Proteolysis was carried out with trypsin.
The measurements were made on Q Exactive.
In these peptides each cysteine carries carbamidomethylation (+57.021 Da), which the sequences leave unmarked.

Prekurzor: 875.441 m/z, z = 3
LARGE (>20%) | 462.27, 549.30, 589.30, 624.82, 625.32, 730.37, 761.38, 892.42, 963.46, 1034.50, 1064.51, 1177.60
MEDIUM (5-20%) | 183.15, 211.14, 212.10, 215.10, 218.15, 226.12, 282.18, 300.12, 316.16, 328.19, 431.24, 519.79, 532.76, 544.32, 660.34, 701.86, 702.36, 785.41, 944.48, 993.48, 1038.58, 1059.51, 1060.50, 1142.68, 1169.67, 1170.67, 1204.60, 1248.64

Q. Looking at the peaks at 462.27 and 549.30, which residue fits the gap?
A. Between the peaks lies a gap of 87.03, matching serine (S), for which the residue mass is 87.03.

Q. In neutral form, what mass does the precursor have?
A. 2623.301 Da [(m/z − 1.00728) × 3].

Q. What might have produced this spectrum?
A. DVIIGHDWGAIAATGLAAMPDSPFAK
Estimated probability: 99%
Not ruled out: none in contention

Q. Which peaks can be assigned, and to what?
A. y2 = 218.15, y4 = 462.27, y5 = 549.30, y7 = 761.38, y8 = 892.42, y9 = 963.46, y10 = 1034.50, y12 = 1204.60, b2 = 215.10, b3 = 328.19, b9 = 993.48, b10 = 1064.51, b10++ = 532.76, b11 = 1177.60, b11++ = 589.30, b12 = 1248.64, b12++ = 624.82, b13++ = 660.34, b14-H2O++ = 701.86, b15-H2O++ = 730.37, int(PDS) = 300.12, int(PFA) = 316.16, b12++ M+1 = 625.32, b14-H2O++ M+1 = 702.36